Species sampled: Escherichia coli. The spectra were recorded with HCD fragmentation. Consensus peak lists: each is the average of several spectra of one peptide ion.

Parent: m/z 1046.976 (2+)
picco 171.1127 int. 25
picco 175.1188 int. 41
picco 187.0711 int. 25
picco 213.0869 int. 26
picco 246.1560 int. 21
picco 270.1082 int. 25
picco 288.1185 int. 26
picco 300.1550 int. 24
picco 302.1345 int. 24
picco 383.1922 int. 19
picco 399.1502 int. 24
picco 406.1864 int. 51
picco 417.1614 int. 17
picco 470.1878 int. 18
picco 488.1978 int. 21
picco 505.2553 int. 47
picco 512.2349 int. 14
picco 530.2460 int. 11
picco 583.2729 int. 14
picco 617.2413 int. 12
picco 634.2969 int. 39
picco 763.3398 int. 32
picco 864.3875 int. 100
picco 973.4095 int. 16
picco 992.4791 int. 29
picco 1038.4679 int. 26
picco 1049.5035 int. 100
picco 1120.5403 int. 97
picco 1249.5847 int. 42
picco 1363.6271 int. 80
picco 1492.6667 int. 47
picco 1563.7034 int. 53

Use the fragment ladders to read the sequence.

The precursor at m/z 1046.976, charge 2+, has a neutral mass of 2091.937 Da.

y series | from C-terminus | start H2O + H+ (19.018):
y1 175.1188: +156.1010 = R
y2 246.1560: +71.0372 = A
y ion 406.1864: +160.0304 = a gap that may be C + G (this step gives no order)
y ion 505.2553: +99.0689 = V
y ion 634.2969: +129.0416 = E
y ion 763.3398: +129.0429 = E
y ion 864.3875: +101.0477 = T
y ion 992.4791: +128.0916 = K
y ion 1049.5035: +57.0244 = G
y ion 1120.5403: +71.0368 = A
y ion 1249.5847: +129.0444 = E
y ion 1363.6271: +114.0424 = N
y ion 1492.6667: +129.0396 = E
y ion 1563.7034: +71.0367 = A
From the last y ion to the whole peptide (MH+): 529.24 = an unread stretch

Series: b; read from: N-terminus; start: a proton (1.007):
b2 171.1127: +170.1054 = a gap that may be A + V, or G + L/I (this step gives no order)
b3 300.1550: +129.0423 = E
b5 530.2460: +230.0910 = a gap that may be E + T, or M + V (this step gives no order)
b ion 973.4095: +443.1635 = an unread stretch

Together the steps give {170.1054}E{230.0910}AENEAGKTEEV{160.0304}AR, with each open stretch written as its mass.

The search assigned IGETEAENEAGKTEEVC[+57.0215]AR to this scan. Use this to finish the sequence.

IG accounts for the 170.1054 gap (calc. 170.106).
TE accounts for the 230.0910 gap (calc. 230.090).
C[+57.0215] accounts for the 160.0304 gap (calc. 160.031).
The peptide's calculated mass is 2091.938 Da.

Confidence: 0.99
Identified fragments: 175.1188 (y1+) | 246.1560 (y2+) | 406.1864 (y3+) | 505.2553 (y4+) | 634.2969 (y5+) | 763.3398 (y6+) | 864.3875 (y7+) | 992.4791 (y8+) | 1049.5035 (y9+) | 1120.5403 (y10+) | 1249.5847 (y11+) | 1363.6271 (y12+) | 1492.6667 (y13+) | 1563.7034 (y14+) | 171.1127 (b2+) | 300.1550 (b3+) | 530.2460 (b5+) | 973.4095 (b9+) | 383.1922 (b4-H2O+) | 512.2349 (b5-H2O+) | 583.2729 (b6-H2O+) | 1038.4679 (precursor-NH3++) | 187.0711 (internal GE) | 270.1082 (internal GET-H2O) | 288.1185 (internal GET) | 302.1345 (internal TEA) | 417.1614 (internal GETE)